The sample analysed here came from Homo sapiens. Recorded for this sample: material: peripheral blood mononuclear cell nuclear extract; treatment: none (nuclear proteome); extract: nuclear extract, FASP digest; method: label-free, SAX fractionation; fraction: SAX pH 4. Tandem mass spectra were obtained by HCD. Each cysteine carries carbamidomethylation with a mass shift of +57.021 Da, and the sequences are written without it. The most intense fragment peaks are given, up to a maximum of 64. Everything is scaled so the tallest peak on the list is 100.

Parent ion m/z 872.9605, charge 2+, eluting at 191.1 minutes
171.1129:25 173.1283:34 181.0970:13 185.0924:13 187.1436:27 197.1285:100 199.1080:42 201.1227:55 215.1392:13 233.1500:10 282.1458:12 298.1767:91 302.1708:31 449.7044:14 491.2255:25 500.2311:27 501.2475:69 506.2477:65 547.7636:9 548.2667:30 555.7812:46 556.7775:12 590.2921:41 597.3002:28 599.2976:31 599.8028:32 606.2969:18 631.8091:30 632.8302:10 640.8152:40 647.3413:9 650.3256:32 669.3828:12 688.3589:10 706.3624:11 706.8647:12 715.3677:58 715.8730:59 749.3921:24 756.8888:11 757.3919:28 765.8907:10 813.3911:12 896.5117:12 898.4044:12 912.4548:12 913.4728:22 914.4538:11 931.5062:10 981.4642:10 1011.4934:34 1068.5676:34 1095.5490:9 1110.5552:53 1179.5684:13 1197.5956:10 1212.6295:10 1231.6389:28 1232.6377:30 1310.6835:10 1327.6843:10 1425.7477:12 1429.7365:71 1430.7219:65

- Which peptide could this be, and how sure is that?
  LTTPTYGDLNHLVSLT
Confidence: 99%
Not ruled out: none

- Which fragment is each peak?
  a(2) 187.14 | b(2)-H2O 197.13 | b(2) 215.14 | y(2) 233.15 | b(3)-H2O 298.18 | y(3)-H2O 302.17 | y(6) 669.38 | y(13)-H2O 2+ 706.36 | y(13)-NH3 2+ 706.86 | y(13) 2+ 715.37 | y(13) 2+ M+1 715.87 | b(14) 2+ 756.89 | y(14)-NH3 2+ 757.39 | y(14) 2+ 765.89 | y(8) 896.51 | y(10) 1068.57 | y(11) 1231.64 | y(11) M+1 1232.64 | b(13) 1425.75 | y(13) 1429.74